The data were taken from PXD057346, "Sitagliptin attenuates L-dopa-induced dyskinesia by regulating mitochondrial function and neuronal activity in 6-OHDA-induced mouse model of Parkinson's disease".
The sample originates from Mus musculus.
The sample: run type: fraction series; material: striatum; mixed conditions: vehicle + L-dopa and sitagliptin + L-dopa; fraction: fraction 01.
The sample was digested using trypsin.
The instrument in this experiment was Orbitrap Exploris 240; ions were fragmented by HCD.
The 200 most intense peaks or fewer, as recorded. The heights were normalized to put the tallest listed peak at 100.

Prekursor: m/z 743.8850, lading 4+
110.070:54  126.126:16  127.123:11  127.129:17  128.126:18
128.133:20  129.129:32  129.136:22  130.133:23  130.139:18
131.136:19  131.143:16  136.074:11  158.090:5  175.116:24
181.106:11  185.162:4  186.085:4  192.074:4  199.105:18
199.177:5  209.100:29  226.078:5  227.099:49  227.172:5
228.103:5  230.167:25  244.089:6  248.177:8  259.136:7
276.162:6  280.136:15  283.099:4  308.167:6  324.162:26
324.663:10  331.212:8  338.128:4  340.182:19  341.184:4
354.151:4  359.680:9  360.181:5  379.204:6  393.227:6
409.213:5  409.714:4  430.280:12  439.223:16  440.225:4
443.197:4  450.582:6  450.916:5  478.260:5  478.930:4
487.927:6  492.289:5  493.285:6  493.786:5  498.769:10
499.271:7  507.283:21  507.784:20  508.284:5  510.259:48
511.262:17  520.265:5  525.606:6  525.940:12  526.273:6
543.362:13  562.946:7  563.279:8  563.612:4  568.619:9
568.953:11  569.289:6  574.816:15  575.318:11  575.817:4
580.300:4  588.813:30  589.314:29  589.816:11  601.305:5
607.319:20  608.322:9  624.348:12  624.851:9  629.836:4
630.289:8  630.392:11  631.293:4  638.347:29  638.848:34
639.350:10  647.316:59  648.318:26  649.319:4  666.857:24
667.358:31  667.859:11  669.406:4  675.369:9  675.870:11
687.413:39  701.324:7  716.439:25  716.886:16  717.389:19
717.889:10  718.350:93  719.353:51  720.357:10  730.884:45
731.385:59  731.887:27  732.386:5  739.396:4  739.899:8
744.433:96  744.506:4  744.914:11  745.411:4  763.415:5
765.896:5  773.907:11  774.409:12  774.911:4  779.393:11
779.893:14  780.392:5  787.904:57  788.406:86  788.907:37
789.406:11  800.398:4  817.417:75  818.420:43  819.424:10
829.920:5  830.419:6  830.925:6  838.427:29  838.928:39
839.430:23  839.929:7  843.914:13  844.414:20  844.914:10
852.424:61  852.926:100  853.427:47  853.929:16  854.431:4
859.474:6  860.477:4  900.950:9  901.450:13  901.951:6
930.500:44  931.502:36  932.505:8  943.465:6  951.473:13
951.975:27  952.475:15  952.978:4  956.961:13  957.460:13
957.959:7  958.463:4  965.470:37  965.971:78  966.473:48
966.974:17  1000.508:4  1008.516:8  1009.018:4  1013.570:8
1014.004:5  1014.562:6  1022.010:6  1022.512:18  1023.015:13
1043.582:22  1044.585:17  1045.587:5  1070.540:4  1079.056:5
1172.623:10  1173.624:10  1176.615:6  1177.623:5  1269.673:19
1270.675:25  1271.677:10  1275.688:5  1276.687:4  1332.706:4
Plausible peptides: {"[TMT6plex]-YVDRIHYVGQNEPELLVAHAYTR": 0.99}
Modifications: a TMT 6/10/11-plex tag on the N-terminus
Elemental formula: C132[13C]4H207N36[15N]O38
Calculated mass: 2971.5507 Da
Precursor mass error: -13.4 ppm
Backbone bonds with an ion: 21 of 22
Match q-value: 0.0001
Species: Mus musculus
Measured neutral mass: 2971.511 Da
Residues whose order the peaks leave open: I5-H6
Explained peaks:
110.07 imm. H
126.13 reporter ion
127.12 reporter ion
127.13 reporter ion
128.13 reporter ion
128.13 reporter ion
129.13 reporter ion
129.14 reporter ion
130.13 reporter ion
130.14 reporter ion
131.14 reporter ion
131.14 reporter ion
136.07 imm. Y
158.09 y1-NH3
175.12 y1
181.11 internal AH-CO
186.09 internal GQ
199.11 internal EP-CO
199.18 internal LL-CO
209.10 internal AH
226.08 internal NE-H2O
227.10 internal EP
227.17 internal LL
228.10 internal EP isotope
230.17 tag ion
244.09 internal NE
259.14 y2-NH3
276.16 y2
280.14 internal AHA
308.17 internal VAH
324.16 y5^2
324.66 y5^2 isotope
340.18 internal PEL
341.18 internal PEL isotope
359.68 y6^2
360.18 y6^2 isotope
379.20 internal VAHA
393.23 b1
409.21 y7^2
409.71 y7^2 isotope
439.22 y3
440.23 y3 isotope
443.20 internal AHAY
492.29 b2
498.77 b6-NH3^2
499.27 b6-NH3^2 isotope
507.28 b6^2
507.78 b6^2 isotope
508.28 b6^2 2nd isotope
510.26 y4
511.26 y4 isotope
525.61 b11^3
525.94 b11^3 isotope
526.27 b11^3 2nd isotope
568.62 b12^3
568.95 b12^3 isotope
569.29 b12^3 2nd isotope
580.30 b7-NH3^2
588.81 b7^2
589.31 b7^2 isotope
589.82 b7^2 2nd isotope
607.32 b3
608.32 b3 isotope
629.84 b8-NH3^2
630.29 y5-NH3
631.29 y5-NH3 isotope
638.35 b8^2
638.85 b8^2 isotope
639.35 b8^2 2nd isotope
647.32 y5
648.32 y5 isotope
649.32 y5 2nd isotope
666.86 b9^2
667.36 b9^2 isotope
667.86 b9^2 2nd isotope
701.32 y6-NH3
718.35 y6
719.35 y6 isotope
720.36 y6 2nd isotope
730.88 b10^2
731.39 b10^2 isotope
731.89 b10^2 2nd isotope
732.39 b10^2 3rd isotope
763.42 b4
779.39 b11-NH3^2
779.89 b11-NH3^2 isotope
780.39 b11-NH3^2 2nd isotope
787.90 b11^2
788.41 b11^2 isotope
788.91 b11^2 2nd isotope
789.41 b11^2 3rd isotope
800.40 y7-NH3
817.42 y7
818.42 y7 isotope
819.42 y7 2nd isotope
843.91 b12-NH3^2
844.41 b12-NH3^2 isotope
844.91 b12-NH3^2 2nd isotope
852.42 b12^2
852.93 b12^2 isotope
853.43 b12^2 2nd isotope
853.93 b12^2 3rd isotope
859.47 b5-NH3
860.48 b5-NH3 isotope
900.95 b13^2
901.45 b13^2 isotope
901.95 b13^2 2nd isotope
930.50 y8
931.50 y8 isotope
932.51 y8 2nd isotope
956.96 b14-NH3^2
957.46 b14-NH3^2 isotope
957.96 b14-NH3^2 2nd isotope
958.46 b14-NH3^2 3rd isotope
965.47 b14^2
965.97 b14^2 isotope
966.47 b14^2 2nd isotope
966.97 b14^2 3rd isotope
1022.01 b15^2
1043.58 y9
1044.59 y9 isotope
1045.59 y9 2nd isotope
1172.62 y10
1173.62 y10 isotope
1176.62 b7
1177.62 b7 isotope
1269.67 y11
1270.68 y11 isotope
1271.68 y11 2nd isotope
1275.69 b8
1276.69 b8 isotope
1332.71 b9